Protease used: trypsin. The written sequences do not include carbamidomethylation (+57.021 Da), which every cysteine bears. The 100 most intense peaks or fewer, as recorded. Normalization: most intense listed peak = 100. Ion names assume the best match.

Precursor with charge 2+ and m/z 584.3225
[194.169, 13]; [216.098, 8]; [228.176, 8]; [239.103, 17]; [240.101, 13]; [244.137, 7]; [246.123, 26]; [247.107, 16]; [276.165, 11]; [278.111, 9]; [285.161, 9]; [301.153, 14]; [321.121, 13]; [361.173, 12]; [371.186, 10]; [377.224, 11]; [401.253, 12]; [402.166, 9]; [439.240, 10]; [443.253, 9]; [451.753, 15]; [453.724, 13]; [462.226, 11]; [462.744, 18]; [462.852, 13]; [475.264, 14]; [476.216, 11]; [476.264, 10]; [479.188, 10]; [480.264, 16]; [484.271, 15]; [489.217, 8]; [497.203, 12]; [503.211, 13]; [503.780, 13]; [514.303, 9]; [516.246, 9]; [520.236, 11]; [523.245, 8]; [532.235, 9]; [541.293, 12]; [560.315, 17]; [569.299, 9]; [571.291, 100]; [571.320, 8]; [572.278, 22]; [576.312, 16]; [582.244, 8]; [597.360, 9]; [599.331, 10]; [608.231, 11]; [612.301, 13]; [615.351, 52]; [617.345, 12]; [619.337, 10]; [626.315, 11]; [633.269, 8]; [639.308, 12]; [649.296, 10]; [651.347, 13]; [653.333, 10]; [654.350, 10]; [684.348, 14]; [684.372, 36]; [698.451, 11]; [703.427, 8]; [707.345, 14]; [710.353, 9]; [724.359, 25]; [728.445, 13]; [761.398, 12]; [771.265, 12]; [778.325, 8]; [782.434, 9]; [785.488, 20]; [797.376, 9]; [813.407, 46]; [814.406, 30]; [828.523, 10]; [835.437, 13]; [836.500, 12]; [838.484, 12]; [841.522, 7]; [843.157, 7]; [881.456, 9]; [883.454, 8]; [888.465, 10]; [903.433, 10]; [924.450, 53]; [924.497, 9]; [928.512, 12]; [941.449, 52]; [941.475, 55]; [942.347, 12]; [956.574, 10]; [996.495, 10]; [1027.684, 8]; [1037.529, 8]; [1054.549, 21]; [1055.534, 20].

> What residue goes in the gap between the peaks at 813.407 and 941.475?
Subtraction gives 128.068, which matches the residue mass of glutamine (Q) (128.059).

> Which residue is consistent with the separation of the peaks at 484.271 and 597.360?
The residue mass of leucine or isoleucine (L/I) is 113.084, which matches the gap of 113.089.

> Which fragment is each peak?
571.291 -> y4 | 684.372 -> y5 | 813.407 -> y6 | 941.475 -> y7 | 1054.549 -> y8 | 484.271 -> b4 | 597.360 -> b5 | 924.450 -> y7-17 | 462.226 -> y7-18(2+) | 1037.529 -> y8-17 | 520.236 -> ELYN internal | 814.406 -> y6 iso1

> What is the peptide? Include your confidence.
ILQELYNFK, very strong